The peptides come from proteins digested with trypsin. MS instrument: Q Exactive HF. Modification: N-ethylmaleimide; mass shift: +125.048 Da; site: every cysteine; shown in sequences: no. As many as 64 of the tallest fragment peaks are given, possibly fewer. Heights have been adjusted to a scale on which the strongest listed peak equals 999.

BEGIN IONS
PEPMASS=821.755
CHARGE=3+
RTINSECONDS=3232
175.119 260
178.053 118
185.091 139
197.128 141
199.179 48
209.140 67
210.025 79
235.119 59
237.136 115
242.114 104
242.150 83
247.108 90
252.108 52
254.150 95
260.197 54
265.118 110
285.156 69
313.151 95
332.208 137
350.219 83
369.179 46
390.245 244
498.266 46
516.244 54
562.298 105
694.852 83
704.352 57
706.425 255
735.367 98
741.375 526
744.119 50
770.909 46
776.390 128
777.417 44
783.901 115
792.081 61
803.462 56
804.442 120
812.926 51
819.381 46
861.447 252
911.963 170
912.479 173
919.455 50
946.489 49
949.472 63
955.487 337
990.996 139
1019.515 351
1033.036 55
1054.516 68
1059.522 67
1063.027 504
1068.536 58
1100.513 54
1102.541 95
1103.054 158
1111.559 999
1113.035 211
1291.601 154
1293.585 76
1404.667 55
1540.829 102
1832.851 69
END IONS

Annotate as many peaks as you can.
y1 (175.119), y3 (390.245), y5 (562.298), y8 (946.489), y12++ (694.852), y13++ (776.390), y15++ (861.447), y16++ (911.963), y17++ (955.487), y18++ (990.996), y19++ (1019.515), y20++ (1063.027), y21++ (1111.559), y21+++ (741.375), b3 (242.150), b11 (912.479), y20-NH3++ (1054.516), y21-H2O++ (1102.541), y21-NH3++ (1103.054), int. PS (185.091), int. VP (197.128), int. PSG (242.114), int. PSGA (313.151)

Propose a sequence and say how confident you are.
AAVPSGASTGIYEALELRDGDKSR, 0.99